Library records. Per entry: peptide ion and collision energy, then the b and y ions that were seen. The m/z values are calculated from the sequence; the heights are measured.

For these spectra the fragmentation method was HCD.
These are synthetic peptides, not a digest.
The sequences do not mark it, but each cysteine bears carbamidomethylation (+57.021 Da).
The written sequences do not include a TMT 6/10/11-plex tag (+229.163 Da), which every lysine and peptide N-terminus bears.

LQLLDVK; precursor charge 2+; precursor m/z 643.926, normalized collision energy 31
343.254:599 b1
376.276:599 y1
471.313:400 b2
475.344:999 y2
584.397:400 b3
590.371:400 y3
697.481:200 b4
703.455:400 y4
812.508:999 b5
816.539:200 y5
911.576:200 b6
944.598:400 y6

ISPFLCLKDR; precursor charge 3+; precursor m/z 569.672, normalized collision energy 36
175.119:999 y1
290.146:40 y2
324.206:20 y3²⁺
343.254:290 b1
380.748:60 y4²⁺
430.286:330 b2
460.763:40 y5²⁺
517.305:30 y6²⁺
527.339:10 b3
590.839:10 y7²⁺
639.366:220 y8²⁺
647.404:50 y3
674.407:300 b4
682.882:330 y9²⁺
709.436:40 b8²⁺
766.949:420 b9²⁺
787.492:110 b5
920.518:60 y5
947.522:40 b6
1033.603:30 y6
1180.671:10 y7
1277.724:30 y8
1364.756:20 y9

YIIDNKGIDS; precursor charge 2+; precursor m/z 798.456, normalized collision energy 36
393.234:699 b1
506.318:430 b2
603.368:190 b6²⁺
619.402:190 b3
631.879:270 b7²⁺
688.421:170 b8²⁺
734.429:619 b4
745.935:999 b9²⁺
748.440:80 y5
848.472:90 b5
862.483:470 y6
977.510:180 y7
1090.594:170 y8
1203.678:150 y9

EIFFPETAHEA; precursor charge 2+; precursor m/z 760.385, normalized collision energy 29
219.098:10 y2
356.156:509 y3
359.213:80 b1
427.194:90 y4
472.297:100 b2
528.241:90 y5
619.365:190 b3
651.340:629 b9²⁺
715.861:999 b10²⁺
754.337:110 y7
766.434:579 b4
863.486:20 b5
901.405:30 y8
992.529:190 b6
1048.473:20 y9
1093.577:170 b7
1164.614:549 b8